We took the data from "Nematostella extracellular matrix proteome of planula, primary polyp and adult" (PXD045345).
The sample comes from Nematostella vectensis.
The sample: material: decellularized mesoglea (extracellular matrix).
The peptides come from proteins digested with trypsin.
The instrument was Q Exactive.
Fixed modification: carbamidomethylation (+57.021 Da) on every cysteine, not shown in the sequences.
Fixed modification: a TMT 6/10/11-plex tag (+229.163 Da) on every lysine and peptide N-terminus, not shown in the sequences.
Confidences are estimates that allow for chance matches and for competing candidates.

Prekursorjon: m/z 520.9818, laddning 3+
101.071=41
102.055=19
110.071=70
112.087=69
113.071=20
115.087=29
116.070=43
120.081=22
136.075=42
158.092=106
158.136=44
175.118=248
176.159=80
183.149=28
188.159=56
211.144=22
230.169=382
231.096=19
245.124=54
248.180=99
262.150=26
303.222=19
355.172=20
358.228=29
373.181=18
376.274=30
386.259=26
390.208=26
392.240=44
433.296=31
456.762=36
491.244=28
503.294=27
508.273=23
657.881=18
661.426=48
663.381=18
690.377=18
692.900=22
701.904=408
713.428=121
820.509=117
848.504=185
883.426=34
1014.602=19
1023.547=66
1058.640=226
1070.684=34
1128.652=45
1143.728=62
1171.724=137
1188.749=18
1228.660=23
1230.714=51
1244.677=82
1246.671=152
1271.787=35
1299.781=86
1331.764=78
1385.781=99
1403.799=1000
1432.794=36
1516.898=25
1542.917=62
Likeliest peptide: TCKPLLQSR [firm, 99%]
Modified residues: only the fixed ones
Monoisotopic mass: 1559.9223 Da
Neutral mass: 1559.924 Da
Order not fixed by the main ion series: P4-L5
Fragment annotation:
175.118 → y(1)
262.150 → y(2)
390.208 → y(3)
503.294 → y(4)
713.428 → y(6)
1070.684 → y(7)
1230.714 → y(8)
491.244 → b(2)
848.504 → b(3)
1058.640 → b(5)
1171.724 → b(6)
1299.781 → b(7)
158.092 → y(1)-NH3
245.124 → y(2)-NH3
373.181 → y(3)-NH3
303.222 → a(1)
820.509 → a(3)
1143.728 → a(6)
1271.787 → a(7)
101.071 → Imm-Q
112.087 → Imm-R-NH3
230.169 → tag ion